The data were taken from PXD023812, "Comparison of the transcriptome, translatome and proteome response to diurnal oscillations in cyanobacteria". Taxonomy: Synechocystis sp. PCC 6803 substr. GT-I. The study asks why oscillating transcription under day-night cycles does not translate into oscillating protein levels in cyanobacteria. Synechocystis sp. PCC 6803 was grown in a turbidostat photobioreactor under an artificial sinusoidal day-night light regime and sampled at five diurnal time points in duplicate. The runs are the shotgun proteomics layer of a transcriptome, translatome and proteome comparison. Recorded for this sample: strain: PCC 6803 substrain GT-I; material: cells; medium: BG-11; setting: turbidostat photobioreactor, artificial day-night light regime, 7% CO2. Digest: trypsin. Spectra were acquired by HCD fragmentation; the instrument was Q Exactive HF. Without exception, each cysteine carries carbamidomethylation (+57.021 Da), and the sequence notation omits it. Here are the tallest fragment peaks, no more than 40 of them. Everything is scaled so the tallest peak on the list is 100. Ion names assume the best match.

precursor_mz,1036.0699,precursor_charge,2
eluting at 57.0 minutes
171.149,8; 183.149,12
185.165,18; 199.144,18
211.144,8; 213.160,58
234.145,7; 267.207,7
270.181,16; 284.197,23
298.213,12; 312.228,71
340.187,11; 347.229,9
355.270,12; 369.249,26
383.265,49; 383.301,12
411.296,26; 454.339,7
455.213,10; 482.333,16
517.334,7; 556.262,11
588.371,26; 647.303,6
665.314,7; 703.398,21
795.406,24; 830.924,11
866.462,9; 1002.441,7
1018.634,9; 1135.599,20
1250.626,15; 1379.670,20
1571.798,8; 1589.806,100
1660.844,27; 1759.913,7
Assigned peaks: 171.15 (int(VV-CO)) | 183.15 (int(PI-CO)) | 185.17 (a2) | 199.14 (int(VV)) | 211.14 (int(PI)) | 213.16 (b2) | 234.15 (y2) | 270.18 (int(VVA)) | 284.20 (int(GIL)) | 298.21 (int(VVV)) | 312.23 (b3) | 340.19 (int(PIE)) | 347.23 (y3) | 369.25 (int(VVVA)) | 383.30 (a4) | 411.30 (b4) | 454.34 (a5) | 455.21 (int(PIED)) | 482.33 (b5) | 517.33 (y5) | 556.26 (int(PIEDT)) | 588.37 (y6) | 703.40 (y7) | 795.41 (y15²⁺) | 830.92 (y16²⁺) | 866.46 (y8) | 1135.60 (y11) | 1250.63 (y12) | 1379.67 (y13) | 1571.80 (y15-H2O) | 1589.81 (y15) | 1660.84 (y16) | 1759.91 (y17)
ID: IVVVAPIEDTPAYN(+0.98)AGILSK
Confidence in the match: 99%
Competing matches: none close
Formula: C95H155N21O30; Calculated mass: 2070.1249 Da; Explained intensity: 87%; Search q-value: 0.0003; Protein's organism: Synechocystis sp.; Residues whose order the peaks leave open: I1-V2, P6-I7, T10-A12, G16-I17, S19-K20